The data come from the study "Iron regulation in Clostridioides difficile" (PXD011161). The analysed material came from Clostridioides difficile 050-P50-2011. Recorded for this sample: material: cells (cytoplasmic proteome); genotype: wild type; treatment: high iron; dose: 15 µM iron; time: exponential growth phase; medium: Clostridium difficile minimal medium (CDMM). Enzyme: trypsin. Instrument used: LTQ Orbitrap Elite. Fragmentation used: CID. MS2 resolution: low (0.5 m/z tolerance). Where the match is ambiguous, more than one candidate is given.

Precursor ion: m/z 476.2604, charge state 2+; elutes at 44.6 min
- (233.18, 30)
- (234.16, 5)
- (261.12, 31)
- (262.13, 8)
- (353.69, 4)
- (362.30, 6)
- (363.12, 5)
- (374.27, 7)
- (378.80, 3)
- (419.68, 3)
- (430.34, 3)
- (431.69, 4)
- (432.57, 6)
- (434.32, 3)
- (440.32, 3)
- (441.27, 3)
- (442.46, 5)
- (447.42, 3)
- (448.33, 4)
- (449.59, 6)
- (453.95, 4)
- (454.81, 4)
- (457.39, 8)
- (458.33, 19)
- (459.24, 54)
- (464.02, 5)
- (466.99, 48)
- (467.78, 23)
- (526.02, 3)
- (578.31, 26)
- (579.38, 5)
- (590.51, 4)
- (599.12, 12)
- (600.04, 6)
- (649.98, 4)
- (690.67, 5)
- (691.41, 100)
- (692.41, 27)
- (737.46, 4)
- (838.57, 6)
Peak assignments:
  362.30 y3
  578.31 y5
  691.41 y6
  838.57 y7
  374.27 b3
  457.39 b4-H2O
  458.33 b4-NH3
  233.18 a2
  261.12 y2 or b2
  466.99 precursor-H2O^2
  579.38 y5+i
  692.41 y6+i
Peptide call: LFLTDTNK
How sure: 98%
Modifications: none
Elemental formula: C43H70N10O14
Monoisotopic mass: 950.5073 Da
Share of listed intensity explained: 62%
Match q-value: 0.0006
Precursor neutral mass: 950.506 Da
Residues the ladder does not order: T4-D5, T6-K8